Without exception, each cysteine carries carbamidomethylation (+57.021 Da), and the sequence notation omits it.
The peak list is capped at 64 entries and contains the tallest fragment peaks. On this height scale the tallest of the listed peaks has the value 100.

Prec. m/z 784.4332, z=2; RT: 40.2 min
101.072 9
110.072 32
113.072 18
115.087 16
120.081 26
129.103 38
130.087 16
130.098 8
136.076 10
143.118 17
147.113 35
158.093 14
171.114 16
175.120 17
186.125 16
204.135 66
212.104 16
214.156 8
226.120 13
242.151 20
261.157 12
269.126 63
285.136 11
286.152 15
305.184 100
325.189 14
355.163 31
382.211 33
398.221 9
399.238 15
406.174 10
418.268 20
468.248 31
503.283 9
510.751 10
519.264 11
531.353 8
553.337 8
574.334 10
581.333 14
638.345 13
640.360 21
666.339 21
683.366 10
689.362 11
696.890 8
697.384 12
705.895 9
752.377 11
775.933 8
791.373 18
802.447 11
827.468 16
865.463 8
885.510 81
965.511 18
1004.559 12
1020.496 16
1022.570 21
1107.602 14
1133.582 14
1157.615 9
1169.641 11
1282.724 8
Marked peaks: 147.113 -> y1 +K, 204.135 -> y2 +G, 305.184 -> y3 +T, 418.268 -> y4 +I, 531.353 -> y5 +L, 885.510 -> y8 +PEQ, 1022.570 -> y9 +H, 1169.641 -> y10 +F, 1282.724 -> y11 +I, 705.895 -> y12^2+ +Q, 286.152 -> b2 +R[+0.9840]Q, 399.238 -> b3 +I, 683.366 -> b5 +FH, 519.264 -> b8^2+ +PEQ, 129.103 -> y1-18, 130.087 -> y1-17, 186.125 -> y2-18, 1004.559 -> y9-18, 696.890 -> y12-18^2+, 697.384 -> y12-17^2+, 269.126 -> b2-17, 382.211 -> b3-17, 666.339 -> b5-17, 1020.496 -> b8-17, 510.751 -> b8-17^2+, 1133.582 -> b9-17, 130.098 -> a1, 214.156 -> int. QI-28, 242.151 -> int. QI, 285.136 -> int. FH, 355.163 -> int. PEQ, 398.221 -> int. IFH, 468.248 -> int. PEQL, 581.333 -> int. PEQLI, 101.072 -> Imm-Q, 110.072 -> Imm-H, 120.081 -> Imm-F
Match: R[+0.9840]QIFHPEQLITGK, about even; alternatively RQ[+0.9840]LFHPEQLITGK, less likely; alternatively RQ[+0.9840]IFHPEQLITGK, less likely
Neutral mass: 1566.852 Da

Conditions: Organism of origin: Homo sapiens. The sample: clinical group: histologically normal; time: adult; material: retina; extract: SDS-PAGE gel protein fractionation; method: gel fractionation, LTQ Orbitrap Velos; fraction: 16. Fragmentation method: HCD.